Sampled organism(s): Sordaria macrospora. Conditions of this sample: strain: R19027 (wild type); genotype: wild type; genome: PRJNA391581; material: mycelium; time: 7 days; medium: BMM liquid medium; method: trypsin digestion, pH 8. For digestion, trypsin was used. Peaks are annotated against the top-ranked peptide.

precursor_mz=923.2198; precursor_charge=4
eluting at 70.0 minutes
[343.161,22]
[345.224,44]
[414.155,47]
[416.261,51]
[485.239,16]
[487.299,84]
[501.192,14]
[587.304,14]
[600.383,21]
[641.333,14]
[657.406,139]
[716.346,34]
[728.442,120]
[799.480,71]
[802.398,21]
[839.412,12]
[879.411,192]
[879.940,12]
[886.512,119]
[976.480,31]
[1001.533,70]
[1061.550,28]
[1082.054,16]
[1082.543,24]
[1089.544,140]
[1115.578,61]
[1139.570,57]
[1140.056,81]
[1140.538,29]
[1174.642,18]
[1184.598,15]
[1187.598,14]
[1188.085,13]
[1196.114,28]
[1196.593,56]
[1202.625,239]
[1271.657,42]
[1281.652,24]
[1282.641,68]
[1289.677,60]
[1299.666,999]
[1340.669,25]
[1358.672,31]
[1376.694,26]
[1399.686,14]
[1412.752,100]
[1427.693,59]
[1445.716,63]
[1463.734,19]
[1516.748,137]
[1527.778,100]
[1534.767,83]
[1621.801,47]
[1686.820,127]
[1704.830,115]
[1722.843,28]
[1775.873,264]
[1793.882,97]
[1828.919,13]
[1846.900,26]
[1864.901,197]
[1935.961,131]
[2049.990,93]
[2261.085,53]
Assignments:
345.224  y3 +GLR
416.261  y4 +A
487.299  y5 +A
600.383  y6 +L
657.406  y7 +G
728.442  y8 +A
799.480  y9 +A
886.512  y10 +S
1001.533  y11 +D
1115.578  y12 +N
1299.666  y14 +PS
1412.752  y15 +L
1527.778  y16 +D
587.304  b5
716.346  b6 +E
879.411  b7 +Y
1089.544  b9 +PL
1202.625  b10 +L
1289.677  b11 +S
1376.694  b12 +S
1463.734  b13 +S
1534.767  b14 +A
1621.801  b15 +S
1722.843  b16 +T
1793.882  b17 +A
1864.901  b18 +A
1935.961  b19 +A
2049.990  b20 +N
1082.054  b21++ +L
1139.570  b22++ +D
1196.114  b23++ +L
1281.652  y14-H2O
1282.641  y14-NH3
641.333  y14-H2O++
1271.657  b11-H2O
1358.672  b12-H2O
1445.716  b13-H2O
1516.748  b14-H2O
802.398  b15-H2O++
1704.830  b16-H2O
1775.873  b17-H2O
1846.900  b18-H2O
2261.085  b22-NH3
1187.598  b23-NH3++
1061.550  a9
1174.642  a10
343.161  int. NLD
501.192  int. PSNDS
Candidate: HLAQHEYPLLSSSASTAAANLDLPSNDSAAGLAAGLR (high, 99%)
Mods: none
Matched intensity: 89%
Bond coverage: 28 of 36
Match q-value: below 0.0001
Protein match: Glutathione synthetase (SMACR_05364, A0A8S8ZJJ5)
Measured neutral mass: 3688.850 Da